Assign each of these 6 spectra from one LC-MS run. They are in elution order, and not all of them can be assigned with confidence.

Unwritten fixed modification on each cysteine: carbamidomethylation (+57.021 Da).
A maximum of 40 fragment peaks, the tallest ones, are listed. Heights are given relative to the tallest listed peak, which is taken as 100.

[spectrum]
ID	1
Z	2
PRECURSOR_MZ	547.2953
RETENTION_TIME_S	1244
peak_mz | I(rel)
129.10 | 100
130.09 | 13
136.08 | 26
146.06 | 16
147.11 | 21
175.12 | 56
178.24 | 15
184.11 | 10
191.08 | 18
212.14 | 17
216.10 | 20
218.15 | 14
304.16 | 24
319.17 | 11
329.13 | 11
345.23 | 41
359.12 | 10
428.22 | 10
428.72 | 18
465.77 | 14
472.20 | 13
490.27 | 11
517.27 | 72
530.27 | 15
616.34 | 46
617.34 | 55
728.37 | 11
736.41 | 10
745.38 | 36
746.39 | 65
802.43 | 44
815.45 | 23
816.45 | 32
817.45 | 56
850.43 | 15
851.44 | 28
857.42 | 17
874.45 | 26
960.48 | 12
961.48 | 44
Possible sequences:
1) YKDDQLLAK 0.80
2) none of these 0.20
Peak annotations: 129.10: y1-H2O, 130.09: y1-NH3, 136.08: imm. Y, 147.11: y1, 218.15: y2, 465.77: y8 2+, 802.43: y7

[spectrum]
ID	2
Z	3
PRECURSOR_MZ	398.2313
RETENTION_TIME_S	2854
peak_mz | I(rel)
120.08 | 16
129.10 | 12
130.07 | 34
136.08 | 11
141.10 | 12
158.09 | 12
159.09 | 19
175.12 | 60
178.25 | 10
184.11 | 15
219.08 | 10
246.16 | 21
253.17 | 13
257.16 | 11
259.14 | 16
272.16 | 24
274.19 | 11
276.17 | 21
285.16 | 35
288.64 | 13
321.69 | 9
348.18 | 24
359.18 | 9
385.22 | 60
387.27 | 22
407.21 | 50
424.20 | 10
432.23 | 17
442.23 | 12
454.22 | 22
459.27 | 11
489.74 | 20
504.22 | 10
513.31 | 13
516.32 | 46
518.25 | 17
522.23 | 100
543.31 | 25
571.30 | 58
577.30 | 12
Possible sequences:
1) YKGDLVELVR with an M+1 precursor 0.99
Mods: none | Chemical formula: C54H90N14O16 | Monoisotopic mass: 1190.6659 Da
Peak annotations: 136.08: imm. Y, 158.09: y1-NH3, 175.12: y1, 257.16: y2-NH3, 274.19: y2, 387.27: y3, 516.32: y4, 577.30: b5

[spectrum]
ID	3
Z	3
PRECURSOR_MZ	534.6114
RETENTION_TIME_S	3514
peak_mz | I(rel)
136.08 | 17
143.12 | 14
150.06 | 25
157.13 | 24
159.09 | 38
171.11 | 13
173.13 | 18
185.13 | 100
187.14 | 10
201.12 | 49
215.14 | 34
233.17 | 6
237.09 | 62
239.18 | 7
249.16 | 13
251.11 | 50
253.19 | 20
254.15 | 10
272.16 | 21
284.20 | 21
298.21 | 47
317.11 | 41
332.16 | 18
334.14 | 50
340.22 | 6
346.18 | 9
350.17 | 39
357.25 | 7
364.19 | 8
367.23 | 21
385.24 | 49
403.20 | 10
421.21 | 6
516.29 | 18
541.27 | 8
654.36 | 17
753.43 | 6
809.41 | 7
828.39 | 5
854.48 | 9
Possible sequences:
1) LYEDVQTVLAEHGK 0.75
2) none of these 0.25
Peak annotations: 136.08: imm. Y, 249.16: a2, 541.27: y5, 654.36: y6, 753.43: y7, 854.48: y8

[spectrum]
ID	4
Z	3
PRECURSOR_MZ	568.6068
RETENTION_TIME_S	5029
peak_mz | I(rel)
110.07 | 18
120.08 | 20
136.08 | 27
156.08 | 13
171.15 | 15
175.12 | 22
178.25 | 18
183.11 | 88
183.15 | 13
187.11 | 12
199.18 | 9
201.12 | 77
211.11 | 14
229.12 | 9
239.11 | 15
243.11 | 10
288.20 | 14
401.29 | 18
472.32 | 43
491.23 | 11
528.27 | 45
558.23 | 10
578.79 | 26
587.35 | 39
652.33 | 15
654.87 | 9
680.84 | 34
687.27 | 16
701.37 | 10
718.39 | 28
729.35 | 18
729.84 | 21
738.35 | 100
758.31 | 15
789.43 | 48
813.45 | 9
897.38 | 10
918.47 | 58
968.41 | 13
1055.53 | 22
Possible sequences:
1) EVN(deam)GFTHEAMDALIR 0.99
Mods: deamidation on N3 | Chemical formula: C73H114N20O25S | Monoisotopic mass: 1702.7985 Da
Peak annotations: 110.07: imm. H, 120.08: imm. F, 175.12: y1, 201.12: a2, 211.11: b2-H2O, 229.12: b2, 239.11: TH internal, 288.20: y2, 401.29: y3, 472.32: y4, 528.27: y9 2+, 578.79: y10 2+, 587.35: y5, 652.33: y11 2+, 680.84: y12 2+, 701.37: y6-NH3, 718.39: y6, 729.35: y13-H2O 2+, 729.84: y13-NH3 2+, 738.35: y13 2+, 789.43: y7, 897.38: b8-H2O, 918.47: y8, 968.41: b9-H2O, 1055.53: y9

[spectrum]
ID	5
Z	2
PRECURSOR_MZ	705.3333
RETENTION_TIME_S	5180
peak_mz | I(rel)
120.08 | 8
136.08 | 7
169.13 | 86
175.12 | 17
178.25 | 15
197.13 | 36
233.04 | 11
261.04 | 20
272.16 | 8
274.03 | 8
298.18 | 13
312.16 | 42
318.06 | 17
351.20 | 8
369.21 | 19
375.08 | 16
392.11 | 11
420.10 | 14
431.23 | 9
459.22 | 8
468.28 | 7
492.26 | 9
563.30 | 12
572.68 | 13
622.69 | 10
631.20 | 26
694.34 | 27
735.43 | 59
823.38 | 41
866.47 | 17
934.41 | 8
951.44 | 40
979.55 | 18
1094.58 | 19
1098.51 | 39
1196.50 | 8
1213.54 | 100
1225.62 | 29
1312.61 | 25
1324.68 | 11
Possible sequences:
1) PVDFQEMASVMR 0.99
Mods: none | Chemical formula: C60H96N16O19S2 | Monoisotopic mass: 1408.6479 Da
Peak annotations: 120.08: imm. F, 169.13: a2, 175.12: y1, 197.13: b2, 312.16: b3, 431.23: a4, 459.22: b4, 492.26: y4, 563.30: y5, 694.34: y6, 823.38: y7, 934.41: y8-NH3, 951.44: y8, 1098.51: y9, 1213.54: y10, 1312.61: y11

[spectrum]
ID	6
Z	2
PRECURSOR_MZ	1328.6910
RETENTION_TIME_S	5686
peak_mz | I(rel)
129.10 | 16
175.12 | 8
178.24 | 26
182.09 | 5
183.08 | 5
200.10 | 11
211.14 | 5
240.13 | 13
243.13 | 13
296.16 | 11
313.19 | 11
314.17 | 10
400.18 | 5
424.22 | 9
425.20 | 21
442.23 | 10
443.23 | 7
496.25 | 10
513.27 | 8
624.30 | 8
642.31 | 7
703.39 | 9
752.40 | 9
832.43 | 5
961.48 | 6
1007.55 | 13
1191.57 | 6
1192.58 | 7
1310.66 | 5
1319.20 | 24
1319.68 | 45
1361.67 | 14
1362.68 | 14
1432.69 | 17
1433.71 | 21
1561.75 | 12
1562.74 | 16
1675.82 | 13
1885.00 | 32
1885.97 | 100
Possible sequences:
1) QALEAEKPLLEAGLTEEEWQTLR with an M+2 precursor 0.99
Mods: none | Chemical formula: C117H188N30O40 | Monoisotopic mass: 2653.3599 Da
Peak annotations: 175.12: y1, 182.09: b2-H2O, 183.08: b2-NH3, 200.10: b2, 211.14: PL internal, 243.13: LE internal, 296.16: b3-NH3, 313.19: b3, 314.17: ALE internal, 424.22: b4-H2O, 425.20: b4-NH3, 442.23: b4, 496.25: b5-NH3, 513.27: b5, 624.30: b6-H2O, 642.31: b6, 703.39: y5, 752.40: b7-H2O, 832.43: y6, 961.48: y7, 1191.57: y9, 1192.58: y9 isotope, 1361.67: y11, 1362.68: y11 isotope, 1561.75: y13

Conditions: Species: Moorella thermoacetica ATCC 39073. Conditions of this sample: strain: ATCC 39073. Enzymatic digestion was performed using trypsin. MS instrument: Orbitrap Fusion Lumos | fragmentation: HCD.